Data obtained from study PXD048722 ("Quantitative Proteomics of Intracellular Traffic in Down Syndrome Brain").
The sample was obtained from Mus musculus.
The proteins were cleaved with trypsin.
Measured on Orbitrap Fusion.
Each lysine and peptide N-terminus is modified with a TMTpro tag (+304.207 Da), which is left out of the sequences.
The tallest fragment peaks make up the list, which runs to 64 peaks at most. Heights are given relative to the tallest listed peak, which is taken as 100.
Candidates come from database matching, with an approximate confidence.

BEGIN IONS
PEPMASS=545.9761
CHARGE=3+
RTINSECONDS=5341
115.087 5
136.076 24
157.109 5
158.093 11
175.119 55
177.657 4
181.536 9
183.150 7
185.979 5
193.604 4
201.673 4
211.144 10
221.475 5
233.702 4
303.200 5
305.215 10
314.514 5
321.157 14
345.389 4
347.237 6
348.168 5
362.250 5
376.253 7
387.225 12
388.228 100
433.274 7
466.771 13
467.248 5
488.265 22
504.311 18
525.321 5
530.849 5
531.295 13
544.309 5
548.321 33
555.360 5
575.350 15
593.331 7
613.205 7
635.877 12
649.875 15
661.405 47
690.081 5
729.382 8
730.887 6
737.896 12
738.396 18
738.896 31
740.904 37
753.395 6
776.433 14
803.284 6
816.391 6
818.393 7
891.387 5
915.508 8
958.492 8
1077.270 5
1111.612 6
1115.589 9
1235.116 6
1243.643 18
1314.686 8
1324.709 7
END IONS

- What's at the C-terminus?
  Arginine, i.e. R.

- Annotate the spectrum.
  y1 175.119, y4 548.321, y5 661.405, y6 776.433, y7^2+ 466.771, y8^2+ 531.295, b1 376.253, b2 433.274, b3 504.311, b4 575.350, b7^2+ 488.265, b9^2+ 593.331, b10^2+ 649.875, y1-H2O 157.109, y1-NH3 158.093, y2-NH3 321.157, y7-NH3 915.508, y9-NH3 1115.589, y11-NH3 1243.643, b7-NH3 958.492, internal LP-CO 183.150, internal LP 211.144, imm Y 136.076, tag ion 305.215

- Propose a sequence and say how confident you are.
  AGAAERDLPLYR
Certainty: firm

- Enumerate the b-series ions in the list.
  b1, b2, b3, b4, b7, b9 and b10.

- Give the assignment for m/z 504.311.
  The peak at m/z 504.311 is b3: the first 3 residues (AGA), charge 1+.